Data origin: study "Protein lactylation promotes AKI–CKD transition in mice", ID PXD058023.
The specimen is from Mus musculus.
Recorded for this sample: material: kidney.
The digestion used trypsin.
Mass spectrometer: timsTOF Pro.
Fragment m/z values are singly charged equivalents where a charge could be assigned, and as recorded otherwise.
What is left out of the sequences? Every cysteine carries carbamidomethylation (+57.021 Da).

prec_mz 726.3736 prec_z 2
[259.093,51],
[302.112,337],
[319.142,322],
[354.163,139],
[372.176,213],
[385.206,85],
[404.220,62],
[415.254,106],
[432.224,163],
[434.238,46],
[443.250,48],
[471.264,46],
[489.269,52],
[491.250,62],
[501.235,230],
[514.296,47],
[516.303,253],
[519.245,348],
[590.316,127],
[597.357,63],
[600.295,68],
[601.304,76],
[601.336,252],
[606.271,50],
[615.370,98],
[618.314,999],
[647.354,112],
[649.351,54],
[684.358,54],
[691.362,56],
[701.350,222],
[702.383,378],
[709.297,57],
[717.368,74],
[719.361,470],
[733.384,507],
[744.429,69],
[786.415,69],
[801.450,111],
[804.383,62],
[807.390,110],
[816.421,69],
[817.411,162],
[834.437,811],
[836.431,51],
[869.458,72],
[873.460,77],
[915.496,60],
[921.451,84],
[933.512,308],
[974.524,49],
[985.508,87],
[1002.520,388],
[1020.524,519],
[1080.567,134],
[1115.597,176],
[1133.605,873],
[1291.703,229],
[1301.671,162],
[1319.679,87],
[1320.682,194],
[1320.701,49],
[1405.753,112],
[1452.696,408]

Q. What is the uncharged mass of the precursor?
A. A neutral mass of 1450.733 Da follows from (m/z − 1.00728) × 2.

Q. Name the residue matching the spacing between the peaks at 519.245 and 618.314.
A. Gap 99.069: valine (V), residue mass 99.068.

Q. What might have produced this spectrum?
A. EELFVTSK(hib)LWN
Chance of being right: 0.90

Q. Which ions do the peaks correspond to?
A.
  259.093 b2+
  302.112 y2-NH3+
  319.142 y2+
  354.163 b3-H2O+
  372.176 b3+
  415.254 internal SK(hib)L
  432.224 y3+
  489.269 internal ELFV
  491.250 a4+
  501.235 b4-H2O+
  516.303 internal TSK(hib)L
  519.245 b4+
  590.316 a5+
  600.295 b5-H2O+
  601.336 internal SK(hib)LW
  618.314 b5+
  691.362 a6+
  701.350 b6-H2O+
  717.368 prec-H2O++
  719.361 b6+
  733.384 y5+
  816.421 y6-H2O+
  817.411 y6-NH3+
  834.437 y6+
  915.496 y7-H2O+
  933.512 y7+
  1002.520 b8-H2O+
  1020.524 b8+
  1080.567 y8+
  1115.597 b9-H2O+
  1133.605 b9+
  1301.671 b10-H2O+
  1319.679 b10+

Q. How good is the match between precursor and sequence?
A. We calculate m/z 726.3745, so the error is -1.2 ppm.

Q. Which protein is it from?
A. Aldo-keto reductase family 1 member A1 (Akr1a1, Q9JII6), residues 73 to 83 (not unique: other genes encoding it, 1).